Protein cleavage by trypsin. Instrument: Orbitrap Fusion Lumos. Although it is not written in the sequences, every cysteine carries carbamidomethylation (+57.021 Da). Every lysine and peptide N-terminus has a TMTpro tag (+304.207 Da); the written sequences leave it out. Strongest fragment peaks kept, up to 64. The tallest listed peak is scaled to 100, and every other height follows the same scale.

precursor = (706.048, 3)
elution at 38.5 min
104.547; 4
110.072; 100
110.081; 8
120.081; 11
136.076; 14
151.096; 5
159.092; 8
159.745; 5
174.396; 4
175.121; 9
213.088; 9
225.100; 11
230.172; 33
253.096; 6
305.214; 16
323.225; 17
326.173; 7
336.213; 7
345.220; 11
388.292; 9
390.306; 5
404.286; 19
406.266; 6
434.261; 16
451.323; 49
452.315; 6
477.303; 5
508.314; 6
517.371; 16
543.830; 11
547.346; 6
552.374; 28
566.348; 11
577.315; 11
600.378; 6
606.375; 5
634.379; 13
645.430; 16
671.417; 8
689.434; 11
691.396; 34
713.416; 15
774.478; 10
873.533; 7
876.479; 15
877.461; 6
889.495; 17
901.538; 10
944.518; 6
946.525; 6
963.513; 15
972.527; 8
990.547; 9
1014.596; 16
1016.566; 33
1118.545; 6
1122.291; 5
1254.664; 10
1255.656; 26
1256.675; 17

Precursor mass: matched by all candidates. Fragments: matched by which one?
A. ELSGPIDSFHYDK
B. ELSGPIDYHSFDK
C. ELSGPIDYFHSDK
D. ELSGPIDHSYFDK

D, sequence ELSGPIDHSYFDK.

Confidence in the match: confident, 99%
Assigned peaks:
* 110.072 = Imm-H
* 120.081 = Imm-F
* 136.076 = Imm-Y
* 225.100 = int(HS)
* 253.096 = int(DH)
* 305.214 = intact tag
* 326.173 = int(PID)
* 406.266 = a(1)
* 434.261 = b(1)
* 451.323 = y(1)
* 547.346 = b(2)
* 566.348 = y(2)
* 577.315 = b(8)²⁺
* 606.375 = a(3)
* 634.379 = b(3)
* 691.396 = b(4)
* 713.416 = y(3)
* 876.479 = y(4)
* 901.538 = b(6)
* 963.513 = y(5)
* 1016.566 = b(7)
Likely co-fragmented peptide: VLQEDTLPDLHTK, 3+, precursor 706.41. Ions: b(2) 517.371, y(2) 552.374, b(3) 645.430, y(3) 689.434, b(4) 774.478, b(5) 889.495, b(6) 990.547, y(6) 1014.596